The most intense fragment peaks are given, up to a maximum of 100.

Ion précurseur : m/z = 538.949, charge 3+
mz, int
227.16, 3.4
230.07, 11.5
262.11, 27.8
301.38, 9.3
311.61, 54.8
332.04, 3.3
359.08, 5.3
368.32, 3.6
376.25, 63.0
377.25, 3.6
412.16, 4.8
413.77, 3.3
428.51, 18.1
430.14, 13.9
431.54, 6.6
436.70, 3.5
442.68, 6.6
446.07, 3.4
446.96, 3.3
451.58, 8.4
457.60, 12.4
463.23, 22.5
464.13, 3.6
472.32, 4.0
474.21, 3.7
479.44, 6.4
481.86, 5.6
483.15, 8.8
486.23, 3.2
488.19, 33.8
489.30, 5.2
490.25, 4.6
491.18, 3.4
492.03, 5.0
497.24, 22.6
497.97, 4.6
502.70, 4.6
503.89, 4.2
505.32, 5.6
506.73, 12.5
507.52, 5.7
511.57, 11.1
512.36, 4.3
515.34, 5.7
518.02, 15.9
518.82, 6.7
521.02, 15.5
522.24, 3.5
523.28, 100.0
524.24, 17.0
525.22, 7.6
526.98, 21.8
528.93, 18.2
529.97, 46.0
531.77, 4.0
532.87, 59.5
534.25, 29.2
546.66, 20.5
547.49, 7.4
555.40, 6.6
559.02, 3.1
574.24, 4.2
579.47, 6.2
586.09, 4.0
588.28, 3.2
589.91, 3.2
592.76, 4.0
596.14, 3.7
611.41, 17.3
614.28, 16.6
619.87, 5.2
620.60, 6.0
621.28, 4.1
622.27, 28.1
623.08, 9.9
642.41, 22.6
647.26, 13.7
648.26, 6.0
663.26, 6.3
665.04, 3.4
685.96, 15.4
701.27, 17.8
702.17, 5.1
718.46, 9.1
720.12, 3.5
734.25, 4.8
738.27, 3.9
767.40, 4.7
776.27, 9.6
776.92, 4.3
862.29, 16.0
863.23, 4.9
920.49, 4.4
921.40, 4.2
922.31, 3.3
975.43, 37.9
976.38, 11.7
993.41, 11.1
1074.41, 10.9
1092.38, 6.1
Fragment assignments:
- y2++, 262.11
- y3++, 311.61
- b3, 332.04
- y1, 376.25
- y1 M+1, 377.25
- b9-H2O++, 488.19
- b9++, 497.24
- y7-H2O++, 521.02
- y2, 523.28
- y2 M+1, 524.24
- y7++, 529.97
- precursor-H2O+++, 532.87
- b10++, 546.66
- b11-H2O++, 611.41
- y3, 622.27
- y3 M+1, 623.08
- y9++, 642.41
- y10++, 685.96
- y4-NH3, 718.46
- b9-H2O, 975.43
- b9-H2O M+1, 976.38
- b9, 993.41
- b10, 1092.38
Interpretation: EDSPQSHVLVM[Oxidation]K[TMT6plex], probability 99%
PTMs: oxidation on M11 and a TMT 6/10/11-plex tag on K12 | Theoretical neutral mass: 1613.8286 Da | Matched intensity: 53% | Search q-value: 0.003 | Protein match: Sodium/potassium-transporting ATPase subunit alpha-2 (ATP1A2, P50993) | Location: 494-505 | Neutral mass: 1613.825 Da | Order not shown by the fragments: E1-D2, P4-Q5, S6-L9

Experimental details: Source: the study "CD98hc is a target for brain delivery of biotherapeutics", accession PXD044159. Origin (species): Homo sapiens. The peptides result from digestion with trypsin. Fragmentation: CID; instrument: Orbitrap Fusion. MS2 resolution: low (0.5 m/z tolerance).